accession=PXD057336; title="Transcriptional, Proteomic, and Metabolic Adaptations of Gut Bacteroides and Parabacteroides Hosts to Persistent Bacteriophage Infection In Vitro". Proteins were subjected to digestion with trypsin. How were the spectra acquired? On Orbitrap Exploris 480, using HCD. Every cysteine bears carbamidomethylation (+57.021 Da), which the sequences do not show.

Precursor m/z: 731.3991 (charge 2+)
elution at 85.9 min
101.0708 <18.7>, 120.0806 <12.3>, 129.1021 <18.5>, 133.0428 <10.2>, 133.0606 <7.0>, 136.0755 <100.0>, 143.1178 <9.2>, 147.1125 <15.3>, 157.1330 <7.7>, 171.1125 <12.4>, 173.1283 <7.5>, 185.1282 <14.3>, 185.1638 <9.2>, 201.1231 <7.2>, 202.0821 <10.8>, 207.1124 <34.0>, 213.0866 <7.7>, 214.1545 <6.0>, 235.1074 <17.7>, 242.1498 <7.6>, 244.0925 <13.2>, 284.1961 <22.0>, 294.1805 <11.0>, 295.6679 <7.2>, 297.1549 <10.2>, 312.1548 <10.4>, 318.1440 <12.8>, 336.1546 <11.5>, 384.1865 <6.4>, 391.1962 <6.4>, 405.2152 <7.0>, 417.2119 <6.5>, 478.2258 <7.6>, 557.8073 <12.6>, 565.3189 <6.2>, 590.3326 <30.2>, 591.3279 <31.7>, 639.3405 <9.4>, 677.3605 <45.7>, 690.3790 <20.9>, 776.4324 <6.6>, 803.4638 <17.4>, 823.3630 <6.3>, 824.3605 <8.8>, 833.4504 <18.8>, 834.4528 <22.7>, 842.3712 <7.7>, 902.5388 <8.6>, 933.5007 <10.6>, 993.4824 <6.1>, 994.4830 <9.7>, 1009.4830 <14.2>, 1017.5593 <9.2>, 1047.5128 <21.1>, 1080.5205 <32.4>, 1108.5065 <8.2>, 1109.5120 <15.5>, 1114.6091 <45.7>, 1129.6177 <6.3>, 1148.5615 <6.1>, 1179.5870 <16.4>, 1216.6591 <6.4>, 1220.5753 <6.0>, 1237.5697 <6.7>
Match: LAYPDVIVLSSER
Match confidence: confident, 99%
Modified residues: none
Bond coverage: 8 of 12
Neutral mass: 1460.784 Da
Peak labels: 136.0755 immonium Y, 1114.6091 y10+, 690.3790 y6+, 803.4638 y7+, 185.1282 b2+, 557.8073 y10++, 312.1548 int PDV, 639.3405 y11++, 1017.5593 y9+, 902.5388 y8+, 157.1330 a2+, 478.2258 y4+, 391.1962 y3+
Likely interfering peptide: AYTVENYLQDCGVSPAQFK (3+, m/z 730.68): 147.1125 y1+, 235.1074 b2+, 294.1805 y2+, 336.1546 b3+, 590.3326 y5+, 677.3605 y6+, 776.4324 y7+, 833.4504 y8+, 993.4824 y9+, 1108.5065 y10+